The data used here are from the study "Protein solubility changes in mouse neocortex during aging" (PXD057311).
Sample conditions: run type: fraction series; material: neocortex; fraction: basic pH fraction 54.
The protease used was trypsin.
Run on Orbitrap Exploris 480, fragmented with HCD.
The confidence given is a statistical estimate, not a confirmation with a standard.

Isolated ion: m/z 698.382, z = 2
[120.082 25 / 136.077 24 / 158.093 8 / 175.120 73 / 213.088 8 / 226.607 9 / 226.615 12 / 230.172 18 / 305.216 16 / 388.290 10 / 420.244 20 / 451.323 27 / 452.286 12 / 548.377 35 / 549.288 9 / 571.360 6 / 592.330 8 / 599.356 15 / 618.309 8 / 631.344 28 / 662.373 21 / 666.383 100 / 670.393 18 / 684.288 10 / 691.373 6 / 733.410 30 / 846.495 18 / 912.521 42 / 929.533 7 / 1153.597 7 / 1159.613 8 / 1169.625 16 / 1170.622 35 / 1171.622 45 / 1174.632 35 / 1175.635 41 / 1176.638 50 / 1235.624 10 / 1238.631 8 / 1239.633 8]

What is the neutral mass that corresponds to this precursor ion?
The m/z less the proton mass (1.00728), all multiplied by 2, is 1394.749 Da.

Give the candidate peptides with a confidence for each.
1. [+304.2071]-DLEALM[+15.9949]LDR (firm)

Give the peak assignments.
158.093 y1-17, 175.120 y1, 305.216 whole tag, 420.244 b1, 599.356 y5-64, 662.373 b3, 666.383 p-64^2, 670.393 y6-64, 733.410 b4, 846.495 b5, 912.521 y8-64, 929.533 b6-64

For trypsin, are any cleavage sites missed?
No.